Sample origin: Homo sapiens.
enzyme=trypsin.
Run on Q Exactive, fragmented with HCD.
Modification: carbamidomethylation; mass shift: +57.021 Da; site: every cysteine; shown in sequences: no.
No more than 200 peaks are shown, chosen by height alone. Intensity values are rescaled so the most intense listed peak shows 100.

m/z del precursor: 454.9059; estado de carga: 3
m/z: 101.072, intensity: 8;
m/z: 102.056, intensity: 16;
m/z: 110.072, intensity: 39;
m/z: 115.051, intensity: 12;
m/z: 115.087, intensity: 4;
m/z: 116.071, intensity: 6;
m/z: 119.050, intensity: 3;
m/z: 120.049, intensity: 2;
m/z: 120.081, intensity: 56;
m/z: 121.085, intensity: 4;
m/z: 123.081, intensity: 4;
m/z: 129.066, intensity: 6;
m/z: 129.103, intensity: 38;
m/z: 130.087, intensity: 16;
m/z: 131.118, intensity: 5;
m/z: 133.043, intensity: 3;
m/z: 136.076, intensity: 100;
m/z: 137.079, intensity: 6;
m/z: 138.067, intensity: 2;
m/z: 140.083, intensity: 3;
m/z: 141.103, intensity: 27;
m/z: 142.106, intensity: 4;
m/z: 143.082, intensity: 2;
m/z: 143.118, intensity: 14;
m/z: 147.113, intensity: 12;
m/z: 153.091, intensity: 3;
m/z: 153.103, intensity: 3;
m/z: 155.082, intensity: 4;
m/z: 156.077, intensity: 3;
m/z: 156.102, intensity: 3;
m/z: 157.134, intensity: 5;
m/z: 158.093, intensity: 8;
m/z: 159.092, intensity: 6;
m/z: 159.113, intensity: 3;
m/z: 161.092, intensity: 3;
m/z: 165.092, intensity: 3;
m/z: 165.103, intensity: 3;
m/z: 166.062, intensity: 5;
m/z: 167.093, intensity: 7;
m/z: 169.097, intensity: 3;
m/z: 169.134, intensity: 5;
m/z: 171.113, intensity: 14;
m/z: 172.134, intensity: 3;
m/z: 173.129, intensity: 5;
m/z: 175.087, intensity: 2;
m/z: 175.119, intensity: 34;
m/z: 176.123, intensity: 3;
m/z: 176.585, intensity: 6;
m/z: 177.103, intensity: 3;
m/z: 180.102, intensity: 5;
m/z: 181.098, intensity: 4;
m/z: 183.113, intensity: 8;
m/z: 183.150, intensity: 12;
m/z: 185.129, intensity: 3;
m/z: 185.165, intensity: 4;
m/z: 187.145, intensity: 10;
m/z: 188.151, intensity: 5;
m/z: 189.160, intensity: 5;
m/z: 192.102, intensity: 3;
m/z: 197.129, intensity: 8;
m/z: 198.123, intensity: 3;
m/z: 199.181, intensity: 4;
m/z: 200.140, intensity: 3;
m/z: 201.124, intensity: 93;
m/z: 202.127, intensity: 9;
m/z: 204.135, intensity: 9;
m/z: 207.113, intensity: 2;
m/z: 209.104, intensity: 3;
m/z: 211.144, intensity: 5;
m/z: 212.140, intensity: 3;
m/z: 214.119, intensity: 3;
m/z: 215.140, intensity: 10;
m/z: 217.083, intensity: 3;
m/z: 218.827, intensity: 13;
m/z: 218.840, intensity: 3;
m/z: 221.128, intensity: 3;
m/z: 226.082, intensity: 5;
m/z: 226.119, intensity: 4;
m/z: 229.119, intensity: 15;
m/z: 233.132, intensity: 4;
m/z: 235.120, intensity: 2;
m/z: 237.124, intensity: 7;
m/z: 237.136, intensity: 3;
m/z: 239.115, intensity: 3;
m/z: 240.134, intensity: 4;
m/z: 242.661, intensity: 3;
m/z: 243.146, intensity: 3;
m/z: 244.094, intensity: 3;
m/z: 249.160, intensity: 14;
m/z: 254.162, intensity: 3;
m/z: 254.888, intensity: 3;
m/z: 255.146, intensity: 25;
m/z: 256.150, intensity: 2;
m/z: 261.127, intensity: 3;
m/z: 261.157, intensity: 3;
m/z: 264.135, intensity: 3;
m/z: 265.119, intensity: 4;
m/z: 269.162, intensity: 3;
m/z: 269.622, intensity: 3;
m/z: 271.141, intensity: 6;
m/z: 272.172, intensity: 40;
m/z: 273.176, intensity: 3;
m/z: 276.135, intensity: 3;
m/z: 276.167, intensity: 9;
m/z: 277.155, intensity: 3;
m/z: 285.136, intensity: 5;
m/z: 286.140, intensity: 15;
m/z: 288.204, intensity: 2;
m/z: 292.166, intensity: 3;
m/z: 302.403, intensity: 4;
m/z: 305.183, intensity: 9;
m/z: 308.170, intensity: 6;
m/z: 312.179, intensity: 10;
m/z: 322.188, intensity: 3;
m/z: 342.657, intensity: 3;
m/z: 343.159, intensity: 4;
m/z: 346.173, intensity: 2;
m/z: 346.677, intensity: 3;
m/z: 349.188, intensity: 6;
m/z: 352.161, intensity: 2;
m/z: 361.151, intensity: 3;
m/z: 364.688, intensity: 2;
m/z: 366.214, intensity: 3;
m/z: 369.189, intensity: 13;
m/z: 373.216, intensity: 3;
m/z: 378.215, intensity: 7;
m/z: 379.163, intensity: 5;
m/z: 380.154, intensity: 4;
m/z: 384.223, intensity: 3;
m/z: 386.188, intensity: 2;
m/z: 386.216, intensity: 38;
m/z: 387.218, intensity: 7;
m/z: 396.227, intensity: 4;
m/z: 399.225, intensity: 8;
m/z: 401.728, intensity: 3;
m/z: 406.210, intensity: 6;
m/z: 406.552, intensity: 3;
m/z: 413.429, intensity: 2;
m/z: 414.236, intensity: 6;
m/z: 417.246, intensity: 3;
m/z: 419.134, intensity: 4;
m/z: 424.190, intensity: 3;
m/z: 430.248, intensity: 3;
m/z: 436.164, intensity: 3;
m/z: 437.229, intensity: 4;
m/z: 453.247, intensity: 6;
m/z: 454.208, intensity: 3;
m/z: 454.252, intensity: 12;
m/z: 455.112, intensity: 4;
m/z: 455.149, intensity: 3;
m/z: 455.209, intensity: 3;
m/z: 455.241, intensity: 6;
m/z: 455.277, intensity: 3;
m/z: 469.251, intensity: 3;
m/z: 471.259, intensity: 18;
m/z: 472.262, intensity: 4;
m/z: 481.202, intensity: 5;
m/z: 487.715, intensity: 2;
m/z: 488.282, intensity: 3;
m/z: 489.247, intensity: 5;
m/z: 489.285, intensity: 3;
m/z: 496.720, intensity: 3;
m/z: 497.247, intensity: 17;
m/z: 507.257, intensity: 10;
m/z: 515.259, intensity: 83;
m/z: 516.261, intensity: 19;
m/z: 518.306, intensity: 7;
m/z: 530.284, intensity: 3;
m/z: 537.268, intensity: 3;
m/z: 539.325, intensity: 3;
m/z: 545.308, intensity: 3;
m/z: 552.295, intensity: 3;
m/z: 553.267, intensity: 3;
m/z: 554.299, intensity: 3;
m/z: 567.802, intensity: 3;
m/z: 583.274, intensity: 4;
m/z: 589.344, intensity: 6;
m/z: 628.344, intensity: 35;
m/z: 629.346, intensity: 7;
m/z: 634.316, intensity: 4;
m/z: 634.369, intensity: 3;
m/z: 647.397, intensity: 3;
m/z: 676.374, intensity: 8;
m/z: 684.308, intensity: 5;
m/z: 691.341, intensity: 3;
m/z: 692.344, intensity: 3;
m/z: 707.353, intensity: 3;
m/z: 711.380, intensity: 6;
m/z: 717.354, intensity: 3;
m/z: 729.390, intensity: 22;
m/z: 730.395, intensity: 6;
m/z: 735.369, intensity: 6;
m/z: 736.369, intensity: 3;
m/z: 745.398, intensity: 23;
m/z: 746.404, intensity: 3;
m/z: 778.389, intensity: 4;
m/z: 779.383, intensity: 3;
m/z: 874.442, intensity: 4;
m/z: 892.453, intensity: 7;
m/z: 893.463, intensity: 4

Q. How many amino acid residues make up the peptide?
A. 10 amino acid residues.

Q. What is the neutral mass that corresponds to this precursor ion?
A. 1361.696 Da, found by subtracting 1.00728 from the m/z and multiplying the difference by 3.

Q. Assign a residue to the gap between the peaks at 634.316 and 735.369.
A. With a residue mass of 101.048, threonine (T) matches the gap of 101.053.

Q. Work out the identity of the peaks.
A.
imm E	102.056
imm Y	136.076
imm Y+i	137.079
y1-NH3	158.093
y1	175.119
y1+i	176.123
int. TI-CO	187.145
int. TI-H2O	197.129
a2	201.124
a2+i	202.127
int. TI	215.140
int. EN-H2O	226.082
b2	229.119
int. YT-CO	237.124
int. EN	244.094
y2-H2O	254.162
y2-NH3	255.146
y2-NH3+i	256.150
int. YT	265.119
y2	272.172
y2+i	273.176
y3-NH3	369.189
int. K[+114.0429]Y-CO	378.215
y3	386.216
y3+i	387.218
int. K[+114.0429]Y	406.210
b3-H2O	453.247
b3	471.259
b3+i	472.262
b7²⁺	489.247
y4-H2O	497.247
int. K[+114.0429]YT	507.257
y4	515.259
y4+i	516.261
b8-H2O²⁺	537.268
y8²⁺	567.802
y5	628.344
y5+i	629.346
b4	634.316
y6-H2O	711.380
b5-H2O	717.354
y6	729.390
y6+i	730.395
b5	735.369
b5+i	736.369
y7-H2O	874.442
y7	892.453
y7+i	893.463

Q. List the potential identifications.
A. DLK[+114.0429]YTIENPR [near certain, 99%]